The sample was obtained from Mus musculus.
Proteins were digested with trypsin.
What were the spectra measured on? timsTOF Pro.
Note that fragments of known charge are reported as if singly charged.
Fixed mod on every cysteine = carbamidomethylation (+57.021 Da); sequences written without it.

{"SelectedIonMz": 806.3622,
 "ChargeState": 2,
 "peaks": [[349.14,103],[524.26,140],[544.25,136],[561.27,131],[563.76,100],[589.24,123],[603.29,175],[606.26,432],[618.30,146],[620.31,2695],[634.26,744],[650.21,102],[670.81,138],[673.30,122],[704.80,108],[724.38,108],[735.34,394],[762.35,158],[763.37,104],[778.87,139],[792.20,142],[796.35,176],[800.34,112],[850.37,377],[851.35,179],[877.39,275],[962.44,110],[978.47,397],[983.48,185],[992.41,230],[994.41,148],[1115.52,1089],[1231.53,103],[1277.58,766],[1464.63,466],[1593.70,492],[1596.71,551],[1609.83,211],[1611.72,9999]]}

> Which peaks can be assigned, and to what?
| m/z | ion |
|---|---|
| 620.31 | y5+ |
| 735.34 | y6+ |
| 850.37 | y7+ |
| 978.47 | y8+ |
| 1115.52 | y9+ |
| 1464.63 | y12+ |
| 634.26 | b5+ |
| 762.35 | b6+ |
| 877.39 | b7+ |
| 992.41 | b8+ |
| 603.29 | y5-NH3+ |
| 606.26 | a5+ |
| 1611.72 | precursor+ |
| 544.25 | YHKD internal |

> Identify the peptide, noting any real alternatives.
FGEYHKDDPNSFR, probability 99%

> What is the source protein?
Protein transport protein Sec23A (Sec23a, Q01405), residues 557 to 569.